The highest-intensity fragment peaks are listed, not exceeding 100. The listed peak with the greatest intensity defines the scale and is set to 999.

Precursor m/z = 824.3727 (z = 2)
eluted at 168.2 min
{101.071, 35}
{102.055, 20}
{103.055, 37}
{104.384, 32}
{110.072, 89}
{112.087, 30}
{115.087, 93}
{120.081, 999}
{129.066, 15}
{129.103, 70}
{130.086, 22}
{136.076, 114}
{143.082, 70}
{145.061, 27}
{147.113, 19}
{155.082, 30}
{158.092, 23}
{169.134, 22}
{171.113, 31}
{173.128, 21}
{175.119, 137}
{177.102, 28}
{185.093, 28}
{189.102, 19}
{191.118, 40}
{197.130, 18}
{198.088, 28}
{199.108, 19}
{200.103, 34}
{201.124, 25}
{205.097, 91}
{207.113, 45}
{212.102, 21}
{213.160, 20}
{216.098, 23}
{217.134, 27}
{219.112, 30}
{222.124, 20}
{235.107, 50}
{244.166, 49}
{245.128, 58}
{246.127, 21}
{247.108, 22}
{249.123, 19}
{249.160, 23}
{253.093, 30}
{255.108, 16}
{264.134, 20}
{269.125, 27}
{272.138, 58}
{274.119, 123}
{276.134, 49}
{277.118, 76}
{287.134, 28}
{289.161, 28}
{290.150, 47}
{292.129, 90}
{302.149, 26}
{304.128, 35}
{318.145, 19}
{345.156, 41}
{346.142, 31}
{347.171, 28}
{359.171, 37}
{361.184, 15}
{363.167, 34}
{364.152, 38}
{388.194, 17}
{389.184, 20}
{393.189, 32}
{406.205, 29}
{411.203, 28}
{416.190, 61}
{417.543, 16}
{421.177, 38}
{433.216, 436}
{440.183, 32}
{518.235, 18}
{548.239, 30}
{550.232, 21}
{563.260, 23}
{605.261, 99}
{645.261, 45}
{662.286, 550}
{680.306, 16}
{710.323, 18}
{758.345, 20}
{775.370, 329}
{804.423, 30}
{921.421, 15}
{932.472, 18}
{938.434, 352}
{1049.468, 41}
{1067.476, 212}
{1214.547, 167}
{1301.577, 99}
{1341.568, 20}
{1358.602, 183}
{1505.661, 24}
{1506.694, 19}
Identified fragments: imm. F (120.081), y7 (662.286), y4 (433.216), y9 (938.434), y8 (775.370), y10 (1067.476), y13 (1358.602), y11 (1214.547), y1 (175.119), int(FGS-H2O) (274.119), imm. Y (136.076), y12 (1301.577), y6 (605.261), a2 (115.087), int(FG) (205.097), int(FGS) (292.129), int(FE) (277.118), b2 (143.082), b5-H2O (416.190), b3-H2O (272.138), int(SF) (235.107), int(AFG) (276.134), b3 (290.150), int(SF-CO) (207.113), y7-NH3 (645.261), y10-H2O (1049.468), int(AF-CO) (191.118), int(SFE) (364.152), y3-NH3 (359.171), int(AFGS) (363.167), int(FEY) (440.183), int(LG) (171.113), int(SFE-H2O) (346.142), y5 (548.239), imm. R-NH3 (112.087), int(AF) (219.112), y2 (289.161), b4 (347.171), int(FG-CO) (177.102), int(GS) (145.061), y14 (1505.661), b6-H2O (563.260), y1-NH3 (158.092), imm. E (102.055), y8-NH3 (758.345), b14-H2O (1341.568), int(FE-CO) (249.123), b7 (710.323)
Ranked matches:
#1 AAFGSFEYLGGDGSNR, probability 0.99
Theoretical neutral mass: 1646.7325 Da
Matched intensity: 79%
Bond coverage: 13 of 15
Neutral mass: 1646.731 Da
Order not shown by the fragments: G13-S14

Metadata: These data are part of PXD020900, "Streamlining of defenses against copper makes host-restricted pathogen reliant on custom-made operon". Sampled organism(s): Bordetella bronchiseptica. Sample conditions: material: cells; medium: Stainer-Scholte medium. The protease here was trypsin. Run on Q Exactive.